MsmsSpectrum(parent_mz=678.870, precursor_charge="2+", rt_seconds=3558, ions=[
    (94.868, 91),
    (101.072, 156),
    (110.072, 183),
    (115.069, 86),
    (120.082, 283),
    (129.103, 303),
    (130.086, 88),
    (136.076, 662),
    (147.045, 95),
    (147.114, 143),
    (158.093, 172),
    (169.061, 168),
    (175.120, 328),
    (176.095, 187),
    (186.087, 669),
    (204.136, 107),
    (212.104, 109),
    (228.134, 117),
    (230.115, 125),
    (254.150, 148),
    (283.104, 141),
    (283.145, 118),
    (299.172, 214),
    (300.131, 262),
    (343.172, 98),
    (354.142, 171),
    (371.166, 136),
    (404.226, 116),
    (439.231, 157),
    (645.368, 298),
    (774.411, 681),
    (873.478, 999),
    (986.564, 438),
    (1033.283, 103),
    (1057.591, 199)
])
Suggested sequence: GQNALVELQTQR
Confidence: 99%
Chemical formula: C56H97N19O20; Protein match: HBS1-like protein (HBS1L, Q9Y450)
Fragment annotation: 175.120 = y1 | 404.226 = y3 | 645.368 = y5 | 774.411 = y6 | 873.478 = y7 | 986.564 = y8 | 1057.591 = y9 | 186.087 = b2 | 300.131 = b3 | 371.166 = b4 | 169.061 = b2-NH3 | 283.104 = b3-NH3 | 354.142 = b4-NH3 | 158.093 = a2 | 343.172 = a4 | 212.104 = internal-QT-H2O | 230.115 = internal-QT | 299.172 = internal-NAL | 101.072 = imm. Q

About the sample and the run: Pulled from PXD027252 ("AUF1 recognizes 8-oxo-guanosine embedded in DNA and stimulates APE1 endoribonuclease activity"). Organism: Homo sapiens. Recorded for this sample: treatment: bait: dsDNA with 8-oxo-riboG. Proteins were digested with trypsin. Fragmentation: HCD; instrument: Q Exactive.